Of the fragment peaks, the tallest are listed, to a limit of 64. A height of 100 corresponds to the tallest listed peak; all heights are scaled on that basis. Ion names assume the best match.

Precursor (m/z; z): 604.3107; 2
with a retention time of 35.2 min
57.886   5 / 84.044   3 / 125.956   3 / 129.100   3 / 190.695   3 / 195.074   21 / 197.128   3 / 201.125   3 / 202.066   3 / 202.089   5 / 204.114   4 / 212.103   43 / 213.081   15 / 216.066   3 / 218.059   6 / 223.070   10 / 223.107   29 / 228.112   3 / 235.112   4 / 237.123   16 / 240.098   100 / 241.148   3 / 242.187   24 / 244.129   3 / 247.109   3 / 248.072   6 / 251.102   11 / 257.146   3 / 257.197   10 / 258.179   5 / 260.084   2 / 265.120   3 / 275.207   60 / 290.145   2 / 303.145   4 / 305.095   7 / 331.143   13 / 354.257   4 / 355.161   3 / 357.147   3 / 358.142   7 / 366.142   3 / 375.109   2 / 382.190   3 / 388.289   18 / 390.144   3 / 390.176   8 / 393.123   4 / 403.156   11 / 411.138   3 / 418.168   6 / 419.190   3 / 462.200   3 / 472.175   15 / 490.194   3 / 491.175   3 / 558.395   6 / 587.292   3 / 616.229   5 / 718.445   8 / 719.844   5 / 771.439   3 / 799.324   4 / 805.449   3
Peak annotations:
ion	m/z
y2 +KK	275.207
y3 +L	388.289
y5 +GI	558.395
y7 +SC[Carbamidomethyl]	805.449
b2 +[Gln->pyro-Glu]-QQ	240.098
b3 +Y	403.156
b4 +S	490.194
y2-18	257.197
y2-17	258.179
b2-17	223.070
b4-18	472.175
a1	84.044
a2	212.103
a4	462.200
internal C[Carbamidomethyl]G	218.059
internal YS-28	223.107
internal LK	242.187
internal YS	251.102
internal C[Carbamidomethyl]GI	331.143
Sequence: [Gln->pyro-Glu]-QQYSC[Carbamidomethyl]GILKK (prob. 0.99)
PTMs: cyclisation to pyroglutamate on the N-terminus and carbamidomethylation on C5
Monoisotopic mass: 1206.6067 Da
Precursor mass error: +0.1 ppm
Explained intensity: 63%
Bonds covered: 6 of 9
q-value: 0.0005
From protein: Albumin (LOC106041911, A0A8B9EC57)
Protein positions: 224-233
Taxon: Anser cygnoides
Order not shown by the fragments: Q1-Q2, G6-I7

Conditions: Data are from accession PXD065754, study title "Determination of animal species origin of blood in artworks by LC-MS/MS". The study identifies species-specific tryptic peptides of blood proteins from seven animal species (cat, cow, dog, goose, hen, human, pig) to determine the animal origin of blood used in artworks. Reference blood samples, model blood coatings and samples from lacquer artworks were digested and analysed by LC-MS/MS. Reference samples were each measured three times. The sample: extract: tryptic peptide digest. Digest: trypsin. Source instrument: timsTOF HT.